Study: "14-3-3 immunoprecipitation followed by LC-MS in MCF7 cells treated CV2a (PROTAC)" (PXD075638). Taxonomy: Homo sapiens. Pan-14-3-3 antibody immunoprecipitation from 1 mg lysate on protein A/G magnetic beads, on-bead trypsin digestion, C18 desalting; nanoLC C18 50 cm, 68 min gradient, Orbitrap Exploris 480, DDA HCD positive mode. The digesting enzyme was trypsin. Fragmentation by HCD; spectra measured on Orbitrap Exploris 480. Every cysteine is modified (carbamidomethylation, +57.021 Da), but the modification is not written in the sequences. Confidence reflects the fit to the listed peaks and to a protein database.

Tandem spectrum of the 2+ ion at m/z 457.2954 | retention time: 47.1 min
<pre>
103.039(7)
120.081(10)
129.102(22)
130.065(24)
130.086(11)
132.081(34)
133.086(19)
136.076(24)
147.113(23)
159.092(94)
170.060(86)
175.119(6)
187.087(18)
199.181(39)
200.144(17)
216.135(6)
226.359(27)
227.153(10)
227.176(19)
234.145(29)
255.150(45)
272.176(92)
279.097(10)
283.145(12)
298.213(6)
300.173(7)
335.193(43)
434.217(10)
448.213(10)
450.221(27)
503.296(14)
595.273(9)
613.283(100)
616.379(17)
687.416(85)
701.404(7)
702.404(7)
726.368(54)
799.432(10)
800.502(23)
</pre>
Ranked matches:
  ILALQLSR, 99%
Cleavages seen: 5 of 7 | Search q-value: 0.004 | Source protein: Inositol 1,4,5-trisphosphate-gated calcium channel ITPR3 (ITPR3, Q14573) | Measured neutral mass: 912.576 Da | Specificity: one end was not made by the enzyme | Order not fixed by the main ion series: Q5-S7
Fragment matches:
* 687.416 = y6
* 199.181 = a2
* 800.502 = y7
* 227.176 = b2
* 616.379 = y5
* 503.296 = y4
* 175.119 = y1
* 298.213 = b3